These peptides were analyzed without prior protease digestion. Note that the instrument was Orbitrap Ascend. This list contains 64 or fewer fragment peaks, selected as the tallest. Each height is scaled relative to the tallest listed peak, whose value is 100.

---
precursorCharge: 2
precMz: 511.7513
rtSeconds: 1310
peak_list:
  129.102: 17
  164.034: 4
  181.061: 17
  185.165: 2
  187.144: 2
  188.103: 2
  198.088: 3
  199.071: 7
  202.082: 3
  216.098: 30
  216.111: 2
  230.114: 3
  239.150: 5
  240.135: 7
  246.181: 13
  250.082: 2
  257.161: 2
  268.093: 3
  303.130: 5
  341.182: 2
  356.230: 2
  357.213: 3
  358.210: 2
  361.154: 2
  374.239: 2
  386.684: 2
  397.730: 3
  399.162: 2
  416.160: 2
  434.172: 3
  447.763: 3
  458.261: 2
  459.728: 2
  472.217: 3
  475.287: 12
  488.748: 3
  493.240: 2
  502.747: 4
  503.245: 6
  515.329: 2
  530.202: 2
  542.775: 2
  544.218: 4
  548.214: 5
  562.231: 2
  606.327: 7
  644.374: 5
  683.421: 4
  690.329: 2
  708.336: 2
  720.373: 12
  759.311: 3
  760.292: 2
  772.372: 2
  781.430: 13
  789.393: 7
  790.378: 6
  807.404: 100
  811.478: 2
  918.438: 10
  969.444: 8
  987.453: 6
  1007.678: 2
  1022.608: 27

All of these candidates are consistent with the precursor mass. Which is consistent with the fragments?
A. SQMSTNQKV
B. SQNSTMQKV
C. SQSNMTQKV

Candidate C, SQSNMTQKV.

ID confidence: 99%
Fragment annotation: 188.103 [a2+] | 198.088 [b2-H2O+] | 199.071 [b2-NH3+] | 202.082 [int. SN] | 216.098 [b2+] | 230.114 [int. TQ] | 246.181 [y2+] | 257.161 [int. QK] | 303.130 [b3+] | 356.230 [y3-H2O+] | 357.213 [y3-NH3+] | 358.210 [int. TQK] | 361.154 [int. MTQ] | 374.239 [y3+] | 399.162 [b4-H2O+] | 434.172 [int. SNMT] | 458.261 [y4-NH3+] | 475.287 [y4+] | 502.747 [precursor-H2O++] | 530.202 [b5-H2O+] | 548.214 [b5+] | 606.327 [y5+] | 720.373 [y6+] | 759.311 [b7-H2O+] | 760.292 [b7-NH3+] | 789.393 [y7-H2O+] | 790.378 [y7-NH3+] | 807.404 [y7+] | 918.438 [y8-NH3+]